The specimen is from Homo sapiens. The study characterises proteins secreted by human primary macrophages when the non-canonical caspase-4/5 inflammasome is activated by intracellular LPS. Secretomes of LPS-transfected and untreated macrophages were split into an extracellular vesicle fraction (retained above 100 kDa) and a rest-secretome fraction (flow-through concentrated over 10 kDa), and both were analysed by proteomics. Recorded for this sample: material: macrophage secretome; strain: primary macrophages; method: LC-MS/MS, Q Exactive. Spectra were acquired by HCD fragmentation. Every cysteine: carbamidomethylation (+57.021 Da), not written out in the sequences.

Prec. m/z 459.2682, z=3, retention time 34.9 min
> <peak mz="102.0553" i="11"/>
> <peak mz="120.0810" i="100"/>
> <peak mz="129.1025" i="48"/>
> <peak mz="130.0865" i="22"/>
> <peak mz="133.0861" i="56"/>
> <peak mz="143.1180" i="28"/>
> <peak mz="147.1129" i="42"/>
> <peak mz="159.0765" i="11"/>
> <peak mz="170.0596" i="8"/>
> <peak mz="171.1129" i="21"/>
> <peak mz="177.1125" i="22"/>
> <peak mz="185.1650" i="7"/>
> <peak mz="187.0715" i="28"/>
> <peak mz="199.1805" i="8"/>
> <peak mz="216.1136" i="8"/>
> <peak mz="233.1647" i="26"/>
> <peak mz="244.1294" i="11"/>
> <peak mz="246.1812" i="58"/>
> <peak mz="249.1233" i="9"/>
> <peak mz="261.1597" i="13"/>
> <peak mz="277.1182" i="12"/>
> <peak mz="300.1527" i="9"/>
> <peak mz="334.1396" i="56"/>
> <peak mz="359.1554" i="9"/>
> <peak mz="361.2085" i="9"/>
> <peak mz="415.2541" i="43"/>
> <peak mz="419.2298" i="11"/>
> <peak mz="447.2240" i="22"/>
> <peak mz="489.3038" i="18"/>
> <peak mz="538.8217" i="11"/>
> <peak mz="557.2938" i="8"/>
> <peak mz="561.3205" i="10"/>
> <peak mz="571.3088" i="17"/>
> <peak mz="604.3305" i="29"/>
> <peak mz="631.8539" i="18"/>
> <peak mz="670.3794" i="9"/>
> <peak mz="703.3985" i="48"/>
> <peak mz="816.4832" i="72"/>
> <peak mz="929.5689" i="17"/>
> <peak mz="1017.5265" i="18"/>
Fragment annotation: {"y_1 +K": 147.1129, "y_2 +V": 246.1812, "y_3 +D": 361.2085, "y_4 +K": 489.3038, "y_5 +D": 604.3305, "y_6 +V": 703.3985, "y_7 +L": 816.4832, "y_8 +I": 929.5689, "y_9^2 +F": 538.8217, "y_11^2 +GE": 631.8539, "b_2 +IG": 171.1129, "b_3 +E": 300.1527, "b_4 +F": 447.2240, "y_1-H2O": 129.1025, "y_1-NH3": 130.0865, "b_10-NH3^2": 557.2938, "a_2": 143.1180, "a_4": 419.2298, "int. GE-CO": 159.0765, "int. GE": 187.0715, "int. FI-CO": 233.1647, "int. DK": 244.1294, "int. EF-CO": 249.1233, "int. FI": 261.1597, "int. EF": 277.1182, "int. GEF": 334.1396, "int. DKD": 359.1554, "E immonium": 102.0553, "F immonium": 120.0810}
Best match: IGEFILVDKDVK (very strong)
Molecular formula: C64H106N14O19; Calculated monoisotopic mass: 1374.7759 Da; Bonds covered: 11 of 11; Source protein: Fructose-1,6-bisphosphatase 1 (FBP1, P09467); Residues: 191-202